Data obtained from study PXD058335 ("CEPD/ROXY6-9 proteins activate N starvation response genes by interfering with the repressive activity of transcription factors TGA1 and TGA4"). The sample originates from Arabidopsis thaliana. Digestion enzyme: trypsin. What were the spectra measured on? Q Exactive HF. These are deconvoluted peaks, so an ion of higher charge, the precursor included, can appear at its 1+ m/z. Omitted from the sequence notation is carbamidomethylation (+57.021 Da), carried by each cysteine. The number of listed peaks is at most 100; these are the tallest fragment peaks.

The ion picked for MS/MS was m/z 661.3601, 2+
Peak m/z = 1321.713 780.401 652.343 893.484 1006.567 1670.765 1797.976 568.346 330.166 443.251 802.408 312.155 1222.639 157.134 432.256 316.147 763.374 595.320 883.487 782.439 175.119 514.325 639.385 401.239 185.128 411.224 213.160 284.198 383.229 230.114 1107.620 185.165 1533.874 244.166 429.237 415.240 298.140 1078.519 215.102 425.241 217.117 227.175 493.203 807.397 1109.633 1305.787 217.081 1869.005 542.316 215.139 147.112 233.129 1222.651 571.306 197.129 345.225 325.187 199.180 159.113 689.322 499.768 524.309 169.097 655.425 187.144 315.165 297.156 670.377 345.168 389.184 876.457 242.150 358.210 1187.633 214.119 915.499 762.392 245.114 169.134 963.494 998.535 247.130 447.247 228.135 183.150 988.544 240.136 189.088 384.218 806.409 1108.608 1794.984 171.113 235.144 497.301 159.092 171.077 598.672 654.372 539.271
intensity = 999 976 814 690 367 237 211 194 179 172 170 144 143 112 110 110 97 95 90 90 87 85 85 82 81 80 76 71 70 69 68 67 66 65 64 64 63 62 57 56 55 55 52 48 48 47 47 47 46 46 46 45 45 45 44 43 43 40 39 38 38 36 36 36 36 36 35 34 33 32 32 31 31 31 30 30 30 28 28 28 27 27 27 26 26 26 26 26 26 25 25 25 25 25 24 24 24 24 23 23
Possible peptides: {"VN[+0.9840]TLLQGYSGIR": "near certain"}
Modified residues: deamidation on N2 | Molecular formula: C58H96N16O19 | Bonds covered: 10 of 11 | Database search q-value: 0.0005 | Neutral mass: 1320.706 Da
Ion assignments:
- prec, 1321.713
- y7, 780.401
- y6, 652.343
- y8, 893.484
- y9, 1006.567
- int N[+0.9840]TL, 330.166
- int N[+0.9840]TLL, 443.251
- int N[+0.9840]TL-H2O, 312.155
- y11, 1222.639
- y4, 432.256
- b3, 316.147
- y7-NH3, 763.374
- y5, 595.320
- y1, 175.119
- a5, 514.325
- a4, 401.239
- b4-H2O, 411.224
- y10, 1107.620
- b4, 429.237
- b3-H2O, 298.140
- b2, 215.102
- int LL, 227.175
- int N[+0.9840]T, 217.081
- b5, 542.316
- int TL, 215.139
- int TL-H2O, 197.129
- y3, 345.225
- int LL-CO, 199.180
- b5-H2O, 524.309
- int TL-CO, 187.144
- b6, 670.377
- y8-NH3, 876.457
- int LQ, 242.150
- y7-H2O, 762.392
- y8(2+), 447.247
- int N[+0.9840]T-CO, 189.088
- int GI, 171.113